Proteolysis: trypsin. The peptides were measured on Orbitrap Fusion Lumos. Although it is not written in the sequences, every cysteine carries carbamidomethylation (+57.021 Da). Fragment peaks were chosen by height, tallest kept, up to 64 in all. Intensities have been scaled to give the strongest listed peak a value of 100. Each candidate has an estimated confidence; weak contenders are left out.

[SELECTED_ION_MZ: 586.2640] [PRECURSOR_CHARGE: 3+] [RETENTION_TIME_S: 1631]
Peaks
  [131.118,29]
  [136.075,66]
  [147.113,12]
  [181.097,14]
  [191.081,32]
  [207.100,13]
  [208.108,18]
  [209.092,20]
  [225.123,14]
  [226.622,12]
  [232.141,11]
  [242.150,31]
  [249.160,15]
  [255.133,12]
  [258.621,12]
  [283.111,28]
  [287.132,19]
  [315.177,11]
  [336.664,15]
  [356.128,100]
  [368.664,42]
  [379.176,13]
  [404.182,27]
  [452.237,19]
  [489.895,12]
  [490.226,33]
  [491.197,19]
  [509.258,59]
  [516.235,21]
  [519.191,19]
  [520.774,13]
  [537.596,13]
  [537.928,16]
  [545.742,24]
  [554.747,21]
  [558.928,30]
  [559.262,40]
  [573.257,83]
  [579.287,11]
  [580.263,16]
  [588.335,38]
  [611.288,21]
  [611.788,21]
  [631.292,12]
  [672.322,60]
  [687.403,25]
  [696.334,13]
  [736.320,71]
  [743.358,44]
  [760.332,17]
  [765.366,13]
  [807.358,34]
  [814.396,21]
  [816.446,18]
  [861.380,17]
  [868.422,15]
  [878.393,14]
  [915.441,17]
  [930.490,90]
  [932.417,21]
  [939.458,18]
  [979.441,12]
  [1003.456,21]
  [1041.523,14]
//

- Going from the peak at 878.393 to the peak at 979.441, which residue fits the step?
  The step is 101.048; threonine (T) has residue mass 101.048 and matches it.

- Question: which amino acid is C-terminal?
  R = arginine.

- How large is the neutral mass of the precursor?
  Mass (neutral) 1755.770 Da, computed as (m/z − 1.00728) × 3.

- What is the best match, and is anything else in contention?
  QPM(ox)YLETAAYGHM(ox)GR, probability 0.99

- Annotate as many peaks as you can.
  136.075 (Imm-Y), 208.108 (b2-H2O), 209.092 (b2-NH3), 226.622 (y4-CH4SO++), 232.141 (y2), 255.133 (y5-CH4SO++), 258.621 (y4++), 287.132 (y5++), 315.177 (y3-CH4SO), 336.664 (y6-CH4SO++), 356.128 (b3-NH3), 368.664 (y6++), 379.176 (y3), 404.182 (y7++), 452.237 (y4-CH4SO), 490.226 (y9++), 509.258 (y5-CH4SO), 516.235 (y4), 519.191 (b4-NH3), 545.742 (y10-H2O++), 554.747 (y10++), 573.257 (y5), 579.287 (y11-CH4SO++), 580.263 (precursor-H2O+++), 611.288 (y11++), 611.788 (y11++ 13C), 631.292 (b5-H2O), 672.322 (y6-CH4SO), 736.320 (y6), 743.358 (y7-CH4SO), 760.332 (b6-H2O), 807.358 (y7), 814.396 (y8-CH4SO), 861.380 (b7-H2O), 878.393 (y8), 915.441 (y9-CH4SO), 932.417 (b8-H2O), 979.441 (y9), 1003.456 (b9-H2O)
Likely also present: IQNEVAEQLK (2+, m/z 586.32): 147.113 (y1), 242.150 (b2), 588.335 (y5), 687.403 (y6), 816.446 (y7), 930.490 (y8)